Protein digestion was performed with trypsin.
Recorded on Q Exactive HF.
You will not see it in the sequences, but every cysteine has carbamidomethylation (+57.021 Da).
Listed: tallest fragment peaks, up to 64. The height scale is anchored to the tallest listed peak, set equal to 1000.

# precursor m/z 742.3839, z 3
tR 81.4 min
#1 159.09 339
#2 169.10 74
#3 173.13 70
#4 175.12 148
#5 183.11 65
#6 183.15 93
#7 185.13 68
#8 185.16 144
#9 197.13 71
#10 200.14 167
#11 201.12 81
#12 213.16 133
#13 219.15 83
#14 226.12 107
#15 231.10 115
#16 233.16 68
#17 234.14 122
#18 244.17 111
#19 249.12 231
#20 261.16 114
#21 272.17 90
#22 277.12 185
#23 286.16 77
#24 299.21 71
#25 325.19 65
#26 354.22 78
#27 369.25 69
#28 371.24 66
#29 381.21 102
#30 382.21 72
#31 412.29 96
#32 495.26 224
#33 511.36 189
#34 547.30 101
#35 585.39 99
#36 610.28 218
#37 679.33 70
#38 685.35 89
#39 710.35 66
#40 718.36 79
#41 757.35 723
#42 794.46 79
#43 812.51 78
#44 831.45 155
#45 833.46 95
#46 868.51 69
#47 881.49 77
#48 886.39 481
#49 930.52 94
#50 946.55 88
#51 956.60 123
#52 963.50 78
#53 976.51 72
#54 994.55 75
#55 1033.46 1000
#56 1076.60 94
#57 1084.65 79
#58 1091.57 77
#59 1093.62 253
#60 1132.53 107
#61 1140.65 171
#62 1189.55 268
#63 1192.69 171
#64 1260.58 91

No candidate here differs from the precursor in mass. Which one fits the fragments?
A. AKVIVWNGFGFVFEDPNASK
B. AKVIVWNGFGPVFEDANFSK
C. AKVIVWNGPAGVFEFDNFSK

C; AKVIVWNGPAGVFEFDNFSK. Compare the matched b and y ions: 7 for A, 9 for B and 19 for C.

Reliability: secure
Assignments: imm. W at 159.09, int(PA) at 169.10, b2-NH3 at 183.11, int(VI-CO) at 185.16, b2 at 200.14, int(VI) at 213.16, int(GPA) at 226.12, y2 at 234.14, int(FE-CO) at 249.12, int(FE) at 277.12, int(VW) at 286.16, b3 at 299.21, int(PAGV) at 325.19, y3 at 381.21, b4 at 412.29, y4 at 495.26, b5 at 511.36, b11^2+ at 547.30, y5 at 610.28, y12^2+ at 679.33, y6 at 757.35, b7-NH3 at 794.46, b8 at 868.51, y7 at 886.39, y8 at 1033.46, b11-NH3 at 1076.60, b11 at 1093.62, y9 at 1132.53, y10 at 1189.55, b12 at 1192.69, y11 at 1260.58